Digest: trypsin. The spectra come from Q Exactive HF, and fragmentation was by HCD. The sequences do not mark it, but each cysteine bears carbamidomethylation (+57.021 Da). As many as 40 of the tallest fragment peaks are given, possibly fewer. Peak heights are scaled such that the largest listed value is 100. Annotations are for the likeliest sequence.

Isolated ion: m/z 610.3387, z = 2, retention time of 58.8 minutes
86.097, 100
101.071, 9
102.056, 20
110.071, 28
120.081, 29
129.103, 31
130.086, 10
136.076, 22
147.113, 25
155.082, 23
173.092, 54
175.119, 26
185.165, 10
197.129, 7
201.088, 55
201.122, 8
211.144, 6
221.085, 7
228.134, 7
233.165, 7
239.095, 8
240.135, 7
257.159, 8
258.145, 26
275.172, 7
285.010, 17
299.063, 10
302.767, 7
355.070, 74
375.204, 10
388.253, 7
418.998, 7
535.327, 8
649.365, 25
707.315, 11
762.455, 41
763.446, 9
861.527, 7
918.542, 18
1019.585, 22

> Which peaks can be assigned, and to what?
147.113 [y1 +K], 275.172 [y2 +Q], 388.253 [y3 +L], 535.327 [y4 +F], 649.365 [y5 +N], 762.455 [y6 +L], 861.527 [y7 +V], 918.542 [y8 +G], 1019.585 [y9 +T], 201.088 [b2 +AE], 129.103 [y1-18], 130.086 [y1-17], 257.159 [y2-18], 258.145 [y2-17], 173.092 [a2], 228.134 [int LN], 375.204 [int LNF], 86.097 [immonium L/I], 101.071 [immonium Q], 102.056 [immonium E], 120.081 [immonium F]

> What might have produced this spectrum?
#1 AETGVLNFLQK, probability 99%

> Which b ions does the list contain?
b2.

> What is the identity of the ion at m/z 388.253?
Peak at m/z 388.253, assigned y3: the last 3 residues (LQK), charge 1+.

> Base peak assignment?
At m/z 86.097: immonium L/I, corresponding to the immonium ion of leucine or isoleucine.

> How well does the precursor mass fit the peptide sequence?
Theory gives m/z 610.3377; the error is then +1.6 ppm.